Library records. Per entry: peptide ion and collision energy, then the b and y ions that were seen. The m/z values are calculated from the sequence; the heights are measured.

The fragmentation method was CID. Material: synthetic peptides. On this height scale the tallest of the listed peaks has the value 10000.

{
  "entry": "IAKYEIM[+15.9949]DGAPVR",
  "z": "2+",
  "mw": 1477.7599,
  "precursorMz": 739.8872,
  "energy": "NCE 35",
  "mass": [274.187, 313.223, 371.240, 381.184, 437.726, 442.277, 476.287, 499.299, 502.247, 554.771, 583.779, 605.329, 614.326, 647.827, 652.831, 683.345, 718.413, 761.361, 865.449, 874.445, 980.476, 1003.488, 1037.497, 1108.534, 1166.551, 1294.646, 1304.656],
  "relInt": [200, 600, 2200, 100, 400, 1200, 2800, 10000, 100, 100, 200, 1801, 3899, 9502, 200, 2500, 2600, 3000, 1700, 3401, 6001, 5498, 700, 2000, 7202, 400, 900],
  "ann": ["y2", "b3", "y3", "y7^2", "y8^2", "y4", "b4", "y5", "y9^2", "b10^2", "y10^2", "b5", "y6", "y11^2", "b12^2", "y12^2", "b6", "y7", "b7", "y8", "b8", "y9", "b9", "b10", "y10", "y11", "b12"]
}

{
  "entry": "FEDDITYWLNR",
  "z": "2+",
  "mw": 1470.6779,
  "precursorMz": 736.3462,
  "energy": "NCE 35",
  "mass": [277.118, 289.162, 392.145, 402.246, 507.172, 588.325, 620.256, 662.812, 721.304, 751.389, 852.436, 884.367, 965.520, 1070.447, 1080.547, 1183.531, 1195.574, 1297.573, 1324.617],
  "relInt": [1100, 1300, 700, 2400, 1400, 6099, 3101, 200, 1400, 4700, 10000, 1700, 1400, 1200, 900, 1000, 3501, 300, 100],
  "ann": ["b2", "y2", "b3", "y3", "b4", "y4", "b5", "y10^2", "b6", "y5", "y6", "b7", "y7", "b8", "y8", "b9", "y9", "b10", "y10"]
}

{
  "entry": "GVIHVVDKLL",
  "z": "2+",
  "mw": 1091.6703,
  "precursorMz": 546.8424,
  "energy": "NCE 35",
  "mass": [245.186, 270.181, 373.281, 407.240, 412.255, 424.753, 468.797, 481.295, 488.308, 506.309, 518.332, 587.376, 605.377, 686.445, 720.404, 823.504, 848.499, 961.583],
  "relInt": [800, 100, 500, 900, 2500, 1801, 1500, 10000, 500, 1801, 100, 1300, 1300, 1100, 1500, 1000, 2800, 500],
  "ann": ["y2", "b3", "y3", "b4", "y7^2", "b8^2", "y8^2", "b9^2", "y4", "b5", "y9^2", "y5", "b6", "y6", "b7", "y7", "b8", "b9"]
}